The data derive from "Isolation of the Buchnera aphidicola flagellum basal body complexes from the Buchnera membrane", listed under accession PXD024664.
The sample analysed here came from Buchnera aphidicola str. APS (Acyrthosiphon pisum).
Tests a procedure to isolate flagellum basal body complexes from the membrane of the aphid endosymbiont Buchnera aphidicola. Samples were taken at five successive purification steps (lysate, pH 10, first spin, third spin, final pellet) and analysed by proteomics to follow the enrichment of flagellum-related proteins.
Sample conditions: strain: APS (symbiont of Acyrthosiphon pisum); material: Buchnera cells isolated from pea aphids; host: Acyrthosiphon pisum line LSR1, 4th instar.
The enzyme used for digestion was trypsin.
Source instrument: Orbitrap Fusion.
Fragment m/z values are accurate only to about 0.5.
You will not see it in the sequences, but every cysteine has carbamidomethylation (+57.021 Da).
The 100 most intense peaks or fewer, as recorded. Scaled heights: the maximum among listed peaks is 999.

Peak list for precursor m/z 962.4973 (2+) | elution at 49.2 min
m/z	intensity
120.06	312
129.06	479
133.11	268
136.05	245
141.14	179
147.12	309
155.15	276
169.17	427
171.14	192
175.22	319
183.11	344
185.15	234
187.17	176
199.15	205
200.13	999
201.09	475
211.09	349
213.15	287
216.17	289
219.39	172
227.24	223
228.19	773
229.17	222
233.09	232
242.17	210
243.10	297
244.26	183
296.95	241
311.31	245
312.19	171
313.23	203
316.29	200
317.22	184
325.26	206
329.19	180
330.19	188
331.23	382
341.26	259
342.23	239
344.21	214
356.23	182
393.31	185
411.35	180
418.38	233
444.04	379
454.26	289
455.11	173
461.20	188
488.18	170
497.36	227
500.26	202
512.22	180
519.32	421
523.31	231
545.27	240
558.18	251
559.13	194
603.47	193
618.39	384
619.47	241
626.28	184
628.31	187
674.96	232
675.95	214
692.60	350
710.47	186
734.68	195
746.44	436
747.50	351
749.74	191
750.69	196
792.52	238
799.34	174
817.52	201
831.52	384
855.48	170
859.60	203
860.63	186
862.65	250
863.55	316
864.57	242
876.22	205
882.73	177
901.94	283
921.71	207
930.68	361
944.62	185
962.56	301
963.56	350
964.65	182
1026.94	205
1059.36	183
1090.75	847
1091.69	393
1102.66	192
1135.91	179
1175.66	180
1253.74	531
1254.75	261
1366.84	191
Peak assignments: 129.06: y1-H2O | 136.05: immonium Y | 147.12: y1 | 200.13: a2 | 211.09: b2-NH3 | 228.19: b2 | 242.17: y2-H2O | 317.22: y3 | 325.26: b3-NH3 | 342.23: b3 | 418.38: y4 | 519.32: y5 | 558.18: b5 | 618.39: y6 | 746.44: y7 | 859.60: y8 | 930.68: y9 | 1090.75: y10 | 1091.69: y10 13C | 1253.74: y11 | 1254.75: y11 13C | 1366.84: y12
Candidate: NINTDLYCAIQVTTGIK
P(correct): 0.99
Modified residues: only the fixed ones | Elemental formula: C83H138N22O28S | Calculated monoisotopic mass: 1922.9772 Da | Intensity explained: 32% | Cleavages seen: 13 of 16 | Measured neutral mass: 1922.980 Da | Stretches of unproven order: N1-I2, T4-D5, G15-I16